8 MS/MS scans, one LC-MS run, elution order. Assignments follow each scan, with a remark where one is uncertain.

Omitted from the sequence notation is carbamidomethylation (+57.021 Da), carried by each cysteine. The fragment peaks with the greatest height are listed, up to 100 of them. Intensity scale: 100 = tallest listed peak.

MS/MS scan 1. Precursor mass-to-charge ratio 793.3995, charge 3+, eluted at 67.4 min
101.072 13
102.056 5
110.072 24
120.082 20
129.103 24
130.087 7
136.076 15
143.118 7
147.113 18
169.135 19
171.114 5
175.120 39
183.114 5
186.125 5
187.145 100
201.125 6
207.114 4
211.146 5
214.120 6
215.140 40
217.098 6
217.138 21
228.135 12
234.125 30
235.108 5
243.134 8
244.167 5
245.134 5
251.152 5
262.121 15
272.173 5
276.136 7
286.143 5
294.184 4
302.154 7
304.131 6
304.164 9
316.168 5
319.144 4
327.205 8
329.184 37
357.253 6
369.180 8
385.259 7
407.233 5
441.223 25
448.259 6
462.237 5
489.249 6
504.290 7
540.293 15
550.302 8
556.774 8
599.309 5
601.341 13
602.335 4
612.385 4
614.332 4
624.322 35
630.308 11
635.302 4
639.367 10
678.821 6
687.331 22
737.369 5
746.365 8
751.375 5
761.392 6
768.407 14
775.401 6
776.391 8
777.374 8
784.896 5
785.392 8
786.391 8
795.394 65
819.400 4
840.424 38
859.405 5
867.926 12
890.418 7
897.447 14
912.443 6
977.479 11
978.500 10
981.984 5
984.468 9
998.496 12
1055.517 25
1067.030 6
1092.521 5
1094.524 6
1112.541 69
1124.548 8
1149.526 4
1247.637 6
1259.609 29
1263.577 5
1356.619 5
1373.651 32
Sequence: IMGLDLPHGGHLSHGYQTNTTK via the M+1 peak [0.60]
What each peak is: 101.072 = imm Q, 110.072 = imm H, 129.103 = y1-H2O, 130.087 = y1-NH3, 136.076 = imm Y, 147.113 = y1, 217.138 = a2, 245.134 = b2, 302.154 = b3, 819.400 = y15++, 859.405 = y16-NH3++, 867.926 = y16++, 912.443 = y8, 981.984 = y18++, 1067.030 = y20++

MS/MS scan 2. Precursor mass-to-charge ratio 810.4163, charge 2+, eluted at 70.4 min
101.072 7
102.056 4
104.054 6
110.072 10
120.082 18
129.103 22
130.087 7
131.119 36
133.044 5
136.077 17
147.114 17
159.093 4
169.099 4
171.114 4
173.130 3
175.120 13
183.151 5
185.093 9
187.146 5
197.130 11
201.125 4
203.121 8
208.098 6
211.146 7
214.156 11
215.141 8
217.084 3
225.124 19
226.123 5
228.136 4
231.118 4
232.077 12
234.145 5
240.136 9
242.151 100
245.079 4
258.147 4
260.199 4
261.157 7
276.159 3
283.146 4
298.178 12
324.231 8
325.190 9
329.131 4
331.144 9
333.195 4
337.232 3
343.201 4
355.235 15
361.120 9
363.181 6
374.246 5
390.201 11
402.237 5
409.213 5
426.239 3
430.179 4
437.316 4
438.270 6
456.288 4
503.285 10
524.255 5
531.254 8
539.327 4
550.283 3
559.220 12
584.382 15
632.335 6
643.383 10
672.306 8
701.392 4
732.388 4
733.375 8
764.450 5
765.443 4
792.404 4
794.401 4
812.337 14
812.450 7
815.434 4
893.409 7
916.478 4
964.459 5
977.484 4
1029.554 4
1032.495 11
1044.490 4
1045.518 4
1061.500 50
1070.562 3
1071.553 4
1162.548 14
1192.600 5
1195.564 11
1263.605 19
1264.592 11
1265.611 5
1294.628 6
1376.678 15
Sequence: LQLTTPACTEINEK via the M+2 peak [0.99]
Calculated mass: 1616.8080 Da; Protein: Eukaryotic translation initiation factor 2 subunit gamma (GCD11, Q5AGF6)
What each peak is: 101.072 = imm Q, 102.056 = imm E, 129.103 = y1-H2O, 130.087 = y1-NH3, 133.044 = imm C(cam), 147.114 = y1, 214.156 = a2, 225.124 = b2-NH3, 242.151 = b2, 258.147 = y2-H2O, 276.159 = y2, 325.190 = internal QLT-H2O, 329.131 = internal PAC, 343.201 = internal QLT, 355.235 = b3, 390.201 = y3, 430.179 = internal TPAC, 438.270 = b4-H2O, 456.288 = b4, 503.285 = y4, 531.254 = y9++, 539.327 = b5-H2O, 559.220 = internal PACTE, 632.335 = y5, 672.306 = internal PACTEI, 733.375 = y6, 893.409 = y7, 1061.500 = y9, 1162.548 = y10, 1263.605 = y11, 1376.678 = y12

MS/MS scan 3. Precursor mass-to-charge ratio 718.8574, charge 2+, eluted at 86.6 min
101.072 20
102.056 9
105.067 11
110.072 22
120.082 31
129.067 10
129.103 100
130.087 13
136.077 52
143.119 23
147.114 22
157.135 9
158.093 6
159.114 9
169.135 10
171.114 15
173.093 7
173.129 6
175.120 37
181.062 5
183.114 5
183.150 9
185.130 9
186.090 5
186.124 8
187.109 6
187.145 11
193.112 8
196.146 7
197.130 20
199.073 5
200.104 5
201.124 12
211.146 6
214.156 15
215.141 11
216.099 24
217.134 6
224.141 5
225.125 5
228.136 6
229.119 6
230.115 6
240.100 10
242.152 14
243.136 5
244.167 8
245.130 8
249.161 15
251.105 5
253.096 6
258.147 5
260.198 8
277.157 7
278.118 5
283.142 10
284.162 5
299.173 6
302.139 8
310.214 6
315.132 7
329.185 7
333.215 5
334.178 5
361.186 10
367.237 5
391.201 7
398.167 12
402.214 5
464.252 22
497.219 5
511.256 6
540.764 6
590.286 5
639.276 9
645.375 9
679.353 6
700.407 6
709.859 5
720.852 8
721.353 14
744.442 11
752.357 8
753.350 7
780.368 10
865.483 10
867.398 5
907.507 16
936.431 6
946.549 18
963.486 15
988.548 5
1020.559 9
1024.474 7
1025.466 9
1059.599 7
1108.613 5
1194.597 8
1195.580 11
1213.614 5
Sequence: QLGLGTN[Deamidated]IYDADR [0.85]
Calculated mass: 1435.6943 Da; Precursor error: +4.1 ppm
What each peak is: 101.072 = a1, 136.077 = imm Y, 158.093 = y1-NH3, 175.120 = y1, 214.156 = a2, 224.141 = b2-H2O, 225.125 = b2-NH3, 228.136 = internal GLG, 242.152 = b2, 299.173 = b3, 329.185 = internal GLGT, 361.186 = y3, 639.276 = y5, 709.859 = parent-H2O++, 752.357 = y6, 867.398 = y7, 1025.466 = y9, 1195.580 = y11

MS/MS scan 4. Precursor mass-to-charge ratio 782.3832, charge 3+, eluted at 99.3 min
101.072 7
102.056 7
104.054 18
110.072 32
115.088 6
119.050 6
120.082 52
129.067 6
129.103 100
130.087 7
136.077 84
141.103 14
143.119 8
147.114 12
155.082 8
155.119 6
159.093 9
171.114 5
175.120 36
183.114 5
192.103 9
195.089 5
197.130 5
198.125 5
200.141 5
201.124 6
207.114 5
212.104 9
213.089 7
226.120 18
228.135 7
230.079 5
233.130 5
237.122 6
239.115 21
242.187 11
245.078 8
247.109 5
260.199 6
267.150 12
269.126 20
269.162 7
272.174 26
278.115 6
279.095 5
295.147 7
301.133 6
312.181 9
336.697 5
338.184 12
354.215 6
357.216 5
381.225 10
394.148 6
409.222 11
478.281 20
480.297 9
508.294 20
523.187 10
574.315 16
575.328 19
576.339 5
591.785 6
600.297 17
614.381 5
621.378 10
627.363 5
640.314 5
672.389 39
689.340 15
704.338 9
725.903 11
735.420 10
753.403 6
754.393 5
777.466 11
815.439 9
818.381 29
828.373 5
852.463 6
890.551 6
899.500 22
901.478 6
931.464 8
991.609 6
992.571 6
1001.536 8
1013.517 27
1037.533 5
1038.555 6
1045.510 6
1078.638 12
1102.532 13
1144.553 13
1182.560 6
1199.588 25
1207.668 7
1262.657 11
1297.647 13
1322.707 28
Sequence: GITHVINYDMPGNIEDYVHR via the M+2 peak [0.99]
Calculated mass: 2342.1114 Da; Protein: ATP-dependent RNA helicase DBP2 (DBP2, Q59LU0)
What each peak is: 102.056 = imm E, 104.054 = imm M, 110.072 = imm H, 136.077 = imm Y, 143.119 = a2, 171.114 = b2, 175.120 = y1, 269.126 = internal PGN, 312.181 = y2, 338.184 = internal THV, 381.225 = a4, 409.222 = b4, 480.297 = a5, 508.294 = b5, 574.315 = y4, 591.785 = y10-NH3++, 600.297 = y10++, 621.378 = b6, 689.340 = y5, 735.420 = b7, 818.381 = y6, 931.464 = y7, 1013.517 = b9, 1045.510 = y8, 1102.532 = y9, 1144.553 = b10, 1182.560 = y10-NH3, 1199.588 = y10

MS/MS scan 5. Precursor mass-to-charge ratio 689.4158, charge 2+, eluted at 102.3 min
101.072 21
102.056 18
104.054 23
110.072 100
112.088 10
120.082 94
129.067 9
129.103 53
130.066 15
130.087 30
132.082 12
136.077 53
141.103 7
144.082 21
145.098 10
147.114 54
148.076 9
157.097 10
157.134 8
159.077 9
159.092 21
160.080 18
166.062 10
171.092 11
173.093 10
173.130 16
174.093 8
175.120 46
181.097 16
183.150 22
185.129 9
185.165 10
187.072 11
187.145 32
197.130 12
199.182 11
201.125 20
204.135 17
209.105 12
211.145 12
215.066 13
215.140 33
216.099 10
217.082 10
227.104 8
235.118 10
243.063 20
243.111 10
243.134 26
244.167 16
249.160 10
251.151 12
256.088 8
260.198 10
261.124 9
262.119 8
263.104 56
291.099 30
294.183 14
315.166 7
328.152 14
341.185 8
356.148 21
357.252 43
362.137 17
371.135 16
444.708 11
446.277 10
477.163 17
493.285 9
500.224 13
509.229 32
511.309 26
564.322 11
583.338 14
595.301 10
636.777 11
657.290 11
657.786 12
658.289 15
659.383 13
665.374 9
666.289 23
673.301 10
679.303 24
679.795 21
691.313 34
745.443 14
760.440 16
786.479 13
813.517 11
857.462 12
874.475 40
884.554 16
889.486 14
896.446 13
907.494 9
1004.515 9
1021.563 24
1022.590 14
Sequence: ELIHALETLPIK via the M+1 peak [0.99]
Calculated mass: 1375.8075 Da; Protein: Transcription factor IWS1 (IWS1, Q5AAR0)
What each peak is: 102.056 = a1, 110.072 = imm H, 129.103 = y1-H2O, 130.087 = y1-NH3, 147.114 = y1, 215.140 = a2, 243.134 = b2, 260.198 = y2, 357.252 = y3, 493.285 = b4, 511.309 = y9++, 564.322 = b5, 659.383 = b6-H2O, 813.517 = y7, 884.554 = y8, 889.486 = b8-H2O, 907.494 = b8

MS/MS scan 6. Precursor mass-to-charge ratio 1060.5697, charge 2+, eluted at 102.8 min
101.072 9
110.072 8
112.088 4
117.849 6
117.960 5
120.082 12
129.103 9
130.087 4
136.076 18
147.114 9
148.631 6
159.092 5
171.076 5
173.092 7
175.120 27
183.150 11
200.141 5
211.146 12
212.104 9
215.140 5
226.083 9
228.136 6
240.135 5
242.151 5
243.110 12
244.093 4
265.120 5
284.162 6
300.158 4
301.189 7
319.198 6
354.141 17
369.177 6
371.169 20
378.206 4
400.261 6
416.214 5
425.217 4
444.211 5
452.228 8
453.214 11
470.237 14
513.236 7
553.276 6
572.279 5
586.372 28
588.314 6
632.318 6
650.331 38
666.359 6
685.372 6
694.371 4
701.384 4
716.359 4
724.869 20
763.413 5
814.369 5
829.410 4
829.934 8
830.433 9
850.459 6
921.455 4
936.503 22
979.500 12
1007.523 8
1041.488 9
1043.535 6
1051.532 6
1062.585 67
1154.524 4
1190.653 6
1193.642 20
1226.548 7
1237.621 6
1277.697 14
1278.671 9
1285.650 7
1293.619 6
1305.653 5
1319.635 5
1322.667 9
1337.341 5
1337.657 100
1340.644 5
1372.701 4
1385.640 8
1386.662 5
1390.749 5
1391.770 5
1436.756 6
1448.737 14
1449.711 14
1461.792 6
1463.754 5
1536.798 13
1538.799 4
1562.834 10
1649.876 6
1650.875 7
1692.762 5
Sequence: QNQVITIEPGLYIPHDGPK via the M+1 peak [0.98]
Calculated mass: 2118.1110 Da; Protein: Aminopeptidase (CAALFM_C303560WA, Q5AEB4)
What each peak is: 101.072 = a1, 110.072 = imm H, 129.103 = y1-H2O, 130.087 = y1-NH3, 136.076 = imm Y, 147.114 = y1, 226.083 = b2-NH3, 243.110 = b2, 284.162 = y3-NH3, 301.189 = y3, 354.141 = b3-NH3, 371.169 = b3, 416.214 = y4, 452.228 = b4-H2O, 453.214 = b4-NH3, 470.237 = b4, 553.276 = y5, 588.314 = y11-H2O++, 632.318 = y6-H2O, 650.331 = y6, 666.359 = b6-H2O, 763.413 = y7, 1193.642 = b11, 1305.653 = y12-NH3, 1322.667 = y12, 1536.798 = y14, 1649.876 = y15, 1650.875 = y15 isotope

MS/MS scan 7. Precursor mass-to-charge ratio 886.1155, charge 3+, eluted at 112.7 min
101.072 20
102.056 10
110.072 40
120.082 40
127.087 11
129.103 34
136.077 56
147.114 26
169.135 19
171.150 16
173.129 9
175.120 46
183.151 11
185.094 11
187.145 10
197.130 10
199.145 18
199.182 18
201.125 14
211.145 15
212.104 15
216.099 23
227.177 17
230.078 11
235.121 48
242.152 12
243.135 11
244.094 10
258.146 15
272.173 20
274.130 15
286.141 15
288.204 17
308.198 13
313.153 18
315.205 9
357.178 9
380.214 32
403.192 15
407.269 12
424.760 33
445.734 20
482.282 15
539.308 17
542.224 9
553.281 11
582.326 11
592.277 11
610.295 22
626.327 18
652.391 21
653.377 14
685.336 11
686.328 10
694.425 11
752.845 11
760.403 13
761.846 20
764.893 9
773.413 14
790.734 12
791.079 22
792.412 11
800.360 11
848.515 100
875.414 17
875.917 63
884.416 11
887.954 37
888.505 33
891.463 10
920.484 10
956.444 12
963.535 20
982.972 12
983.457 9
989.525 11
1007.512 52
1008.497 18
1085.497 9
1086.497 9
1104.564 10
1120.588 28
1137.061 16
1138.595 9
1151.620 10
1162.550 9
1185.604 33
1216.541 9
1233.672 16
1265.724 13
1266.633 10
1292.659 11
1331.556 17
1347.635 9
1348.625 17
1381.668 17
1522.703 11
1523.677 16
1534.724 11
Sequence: DGLPPIVTHNMVDDSTDPVLNHIR via the M+1 peak [0.90]
Calculated mass: 2654.3122 Da; Protein: Glycogen [starch] synthase (GSY1, Q5A850)
What each peak is: 110.072 = imm H, 175.120 = y1, 258.146 = a3, 286.141 = b3, 288.204 = y2, 308.198 = internal LPP, 407.269 = internal PPIV, 424.760 = y7++, 539.308 = y4, 652.391 = y5, 686.328 = b13-H2O++, 752.845 = b14++, 790.734 = y21+++, 848.515 = y7, 963.535 = y8, 1137.061 = y20++, 1151.620 = y10, 1185.604 = y21++, 1266.633 = y11, 1381.668 = y12

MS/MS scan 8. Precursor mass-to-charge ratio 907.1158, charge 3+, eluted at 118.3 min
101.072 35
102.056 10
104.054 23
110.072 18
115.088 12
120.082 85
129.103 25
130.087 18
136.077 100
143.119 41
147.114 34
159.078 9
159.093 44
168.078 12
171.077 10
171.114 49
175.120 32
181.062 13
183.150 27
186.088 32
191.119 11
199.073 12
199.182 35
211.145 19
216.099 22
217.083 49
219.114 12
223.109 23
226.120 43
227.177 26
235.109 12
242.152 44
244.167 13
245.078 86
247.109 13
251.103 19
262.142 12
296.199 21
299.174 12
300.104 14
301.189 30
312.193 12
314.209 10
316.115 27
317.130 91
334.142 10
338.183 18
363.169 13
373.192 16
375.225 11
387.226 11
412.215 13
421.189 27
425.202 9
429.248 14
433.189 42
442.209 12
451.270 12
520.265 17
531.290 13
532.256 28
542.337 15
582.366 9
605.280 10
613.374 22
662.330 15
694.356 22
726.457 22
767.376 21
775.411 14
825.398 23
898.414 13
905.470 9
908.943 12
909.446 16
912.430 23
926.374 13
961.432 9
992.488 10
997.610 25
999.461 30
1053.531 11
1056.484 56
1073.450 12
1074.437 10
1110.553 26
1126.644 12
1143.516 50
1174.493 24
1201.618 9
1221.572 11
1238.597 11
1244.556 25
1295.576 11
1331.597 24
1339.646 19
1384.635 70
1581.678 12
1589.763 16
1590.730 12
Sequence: DEASQFNSVNHNTFEGTLLAIQGPK via the M+2 peak [0.85]
Calculated mass: 2716.3093 Da; Protein: Aminomethyltransferase (GCV1, A0A1D8PPW9)
What each peak is: 101.072 = imm Q, 102.056 = imm E, 110.072 = imm H, 120.082 = imm F, 129.103 = y1-H2O, 130.087 = y1-NH3, 147.114 = y1, 217.083 = a2, 244.167 = y2, 245.078 = b2, 299.174 = internal IQG, 301.189 = y3, 316.115 = b3, 334.142 = internal FEG, 363.169 = internal SQF, 429.248 = y4, 542.337 = y5, 613.374 = y6, 726.457 = y7, 997.610 = y10, 1126.644 = y11, 1201.618 = y22++

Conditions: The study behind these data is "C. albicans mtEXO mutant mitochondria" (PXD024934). The analysed material came from Candida albicans. Proteolysis: trypsin. The fragmentation method was HCD, and the measurements were made on LTQ Orbitrap Elite.